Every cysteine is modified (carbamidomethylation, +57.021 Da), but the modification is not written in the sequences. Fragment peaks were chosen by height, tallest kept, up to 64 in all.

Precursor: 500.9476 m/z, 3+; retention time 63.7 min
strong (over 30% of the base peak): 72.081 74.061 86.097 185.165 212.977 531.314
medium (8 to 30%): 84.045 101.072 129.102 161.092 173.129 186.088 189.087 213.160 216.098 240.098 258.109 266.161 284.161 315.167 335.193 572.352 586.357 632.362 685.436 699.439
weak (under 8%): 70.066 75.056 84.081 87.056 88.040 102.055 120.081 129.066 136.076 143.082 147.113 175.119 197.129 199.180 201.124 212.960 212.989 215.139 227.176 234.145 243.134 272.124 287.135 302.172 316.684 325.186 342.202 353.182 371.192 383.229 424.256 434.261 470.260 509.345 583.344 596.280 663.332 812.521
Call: VLEQLTGQTPVTSK - very strong
Modifications: none | Theoretical neutral mass: 1499.8195 Da | Intensity explained: 67% | Bond coverage: 10 of 13 | Observed mass: 1499.821 Da
Peaks accounted for: imm P at 70.07; imm V at 72.08; y1^2 at 74.06; imm E-H2O at 84.05; imm K-NH3 at 84.08; imm L/I at 86.10; imm Q at 101.07; imm E at 102.06; y1-H2O at 129.10; y1 at 147.11; internal-TS-CO at 161.09; internal-VT-CO at 173.13; a2 at 185.17; internal-GQ at 186.09; internal-TS at 189.09; internal-PV at 197.13; internal-VT at 201.12; b2 at 213.16; internal-LT at 215.14; y2 at 234.15; internal-EQ-H2O at 240.10; internal-LE at 243.13; internal-EQ at 258.11; y5^2 at 266.16; internal-TGQ at 287.14; y6^2 at 316.68; y3 at 335.19; b3 at 342.20; internal-LEQ-H2O at 353.18; internal-LEQ at 371.19; y4 at 434.26; b4 at 470.26; y5 at 531.31; b5 at 583.34; y6 at 632.36

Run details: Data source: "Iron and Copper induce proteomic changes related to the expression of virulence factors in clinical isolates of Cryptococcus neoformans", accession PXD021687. The sample derives from Cryptococcus neoformans VNI. Conditions of this sample: strain: clinical isolate 2807 (VNI); material: cytoplasmic protein extract of yeast cells; medium: minimal medium. Protease for the digest: trypsin. Recorded on Q Exactive HF.